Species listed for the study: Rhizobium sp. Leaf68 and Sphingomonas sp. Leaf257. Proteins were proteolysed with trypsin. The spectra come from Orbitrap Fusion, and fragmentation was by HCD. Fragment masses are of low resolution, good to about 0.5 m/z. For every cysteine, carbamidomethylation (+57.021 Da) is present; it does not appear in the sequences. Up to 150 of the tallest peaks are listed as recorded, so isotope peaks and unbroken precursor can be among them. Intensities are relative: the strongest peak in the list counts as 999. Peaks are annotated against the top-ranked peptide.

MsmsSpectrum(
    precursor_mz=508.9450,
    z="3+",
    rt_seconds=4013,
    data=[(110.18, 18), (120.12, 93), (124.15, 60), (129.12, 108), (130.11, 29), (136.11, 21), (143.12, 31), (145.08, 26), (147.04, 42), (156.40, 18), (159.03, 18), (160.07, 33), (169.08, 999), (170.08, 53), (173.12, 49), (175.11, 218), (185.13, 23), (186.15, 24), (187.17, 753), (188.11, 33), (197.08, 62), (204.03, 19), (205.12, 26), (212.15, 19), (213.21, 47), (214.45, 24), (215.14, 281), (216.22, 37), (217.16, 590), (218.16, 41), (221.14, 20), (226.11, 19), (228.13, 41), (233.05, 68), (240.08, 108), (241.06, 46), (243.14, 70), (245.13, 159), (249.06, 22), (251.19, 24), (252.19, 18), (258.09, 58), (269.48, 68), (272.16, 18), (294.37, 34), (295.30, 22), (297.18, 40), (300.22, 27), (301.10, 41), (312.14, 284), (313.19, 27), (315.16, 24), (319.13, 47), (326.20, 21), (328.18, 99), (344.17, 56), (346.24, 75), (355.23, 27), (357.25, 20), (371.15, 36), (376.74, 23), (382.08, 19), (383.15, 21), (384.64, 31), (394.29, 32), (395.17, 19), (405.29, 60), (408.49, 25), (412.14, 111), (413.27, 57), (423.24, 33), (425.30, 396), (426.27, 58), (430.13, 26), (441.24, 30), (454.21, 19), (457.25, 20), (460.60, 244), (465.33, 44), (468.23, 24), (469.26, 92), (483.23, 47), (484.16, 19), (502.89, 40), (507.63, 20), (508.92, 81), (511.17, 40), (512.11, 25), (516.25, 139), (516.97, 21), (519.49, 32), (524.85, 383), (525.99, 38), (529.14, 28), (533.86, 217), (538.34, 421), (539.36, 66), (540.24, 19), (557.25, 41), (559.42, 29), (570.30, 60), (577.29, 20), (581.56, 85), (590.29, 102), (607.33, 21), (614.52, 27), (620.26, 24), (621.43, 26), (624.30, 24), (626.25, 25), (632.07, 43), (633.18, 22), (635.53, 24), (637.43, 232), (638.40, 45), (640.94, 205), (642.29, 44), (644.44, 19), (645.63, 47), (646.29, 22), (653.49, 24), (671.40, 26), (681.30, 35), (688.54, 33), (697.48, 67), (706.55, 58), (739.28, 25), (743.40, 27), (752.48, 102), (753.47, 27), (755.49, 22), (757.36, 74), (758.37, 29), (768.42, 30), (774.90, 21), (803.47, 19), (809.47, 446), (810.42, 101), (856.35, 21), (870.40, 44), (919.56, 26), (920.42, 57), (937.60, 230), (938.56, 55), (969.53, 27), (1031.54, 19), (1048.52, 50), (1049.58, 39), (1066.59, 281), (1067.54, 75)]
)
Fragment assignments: 217.16 = a2; 809.47 = y7; 538.34 = y4; 425.30 = y3; 524.85 = y9-H2O^2; 312.14 = y2; 1066.59 = y9; 637.43 = y5; 937.60 = y8; 175.11 = y1; 533.86 = y9^2; 640.94 = y11^2; 245.13 = b2; 590.29 = y10^2; 752.48 = y6; 810.42 = y7 iso1; 328.18 = b3-H2O; 469.26 = y8^2; 581.56 = y10-H2O^2; 1067.54 = y9 iso1; 346.24 = b3; 539.36 = y4 iso1; 426.27 = y3 iso1; 938.56 = y8 iso1; 638.40 = y5 iso1; 753.47 = y6 iso1
Assignment: LMTIEQGDVLLHR - almost certain
Chemical formula: C66H113N19O20S; Explained intensity: 43%; Precursor neutral mass: 1523.813 Da; Order taken from the database: L1-M2